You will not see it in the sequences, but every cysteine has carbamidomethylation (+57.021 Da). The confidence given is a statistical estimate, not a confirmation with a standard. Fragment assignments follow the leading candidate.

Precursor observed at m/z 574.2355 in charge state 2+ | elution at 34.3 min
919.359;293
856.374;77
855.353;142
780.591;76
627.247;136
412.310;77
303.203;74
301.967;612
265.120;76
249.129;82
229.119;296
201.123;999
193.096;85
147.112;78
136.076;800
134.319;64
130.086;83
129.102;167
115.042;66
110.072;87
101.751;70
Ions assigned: 129.102 (y1-H2O); 130.086 (y1-NH3); 136.076 (imm Y); 147.112 (y1); 201.123 (a2); 229.119 (b2); 627.247 (y5); 855.353 (y7-CH4SO); 919.359 (y7)
Candidate: DIYEEGM[Oxidation]M[Oxidation]K
P(correct): 90%
Chemical formula: C47H74N10O19S2
Calculated monoisotopic mass: 1146.4573 Da
Explained intensity: 67%

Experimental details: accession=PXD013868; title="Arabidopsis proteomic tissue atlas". The sample was obtained from Arabidopsis thaliana. Recorded for this sample: strain: Columbia-0; genotype: wild type. The proteins were cleaved with trypsin. The measurements used Q Exactive HF as the mass spectrometer and HCD for fragmentation.